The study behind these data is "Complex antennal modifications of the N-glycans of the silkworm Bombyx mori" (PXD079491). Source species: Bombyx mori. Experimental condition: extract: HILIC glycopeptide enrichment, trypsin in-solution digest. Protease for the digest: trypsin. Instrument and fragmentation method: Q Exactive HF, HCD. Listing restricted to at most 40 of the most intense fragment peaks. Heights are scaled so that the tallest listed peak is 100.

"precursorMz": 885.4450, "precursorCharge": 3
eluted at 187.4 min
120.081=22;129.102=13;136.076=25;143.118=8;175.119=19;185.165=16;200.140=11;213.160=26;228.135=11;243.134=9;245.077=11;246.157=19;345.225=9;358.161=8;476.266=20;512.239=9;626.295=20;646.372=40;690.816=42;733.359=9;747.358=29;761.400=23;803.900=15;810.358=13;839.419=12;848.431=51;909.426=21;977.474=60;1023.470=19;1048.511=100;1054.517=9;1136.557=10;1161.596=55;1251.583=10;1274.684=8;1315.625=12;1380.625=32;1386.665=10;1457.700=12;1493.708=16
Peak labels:
* 175.119 = y1
* 200.140 = internal NL-CO
* 228.135 = internal NL
* 243.134 = b2
* 245.077 = internal DE
* 246.157 = y2
* 345.225 = y3
* 358.161 = internal LDE
* 476.266 = y4
* 512.239 = b9^2+
* 626.295 = b11^2+
* 646.372 = y6
* 690.816 = b12^2+
* 747.358 = b13^2+
* 761.400 = y7
* 803.900 = b14^2+
* 810.358 = b7
* 839.419 = b15^2+
* 848.431 = y8
* 909.426 = b8
* 977.474 = y9
* 1023.470 = b9
* 1048.511 = y10
* 1136.557 = b10
* 1161.596 = y11
* 1251.583 = b11
* 1274.684 = y12
* 1380.625 = b12
* 1493.708 = b13
Interpretation: IENHQGMVNLDEIIAESDGIMVAR, very high
Mods: none | Elemental formula: C111H184N32O39S2 | Mass error: +11.0 ppm | Matched intensity: 81% | Backbone bonds with an ion: 17 of 23 | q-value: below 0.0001 | Neutral mass: 2653.313 Da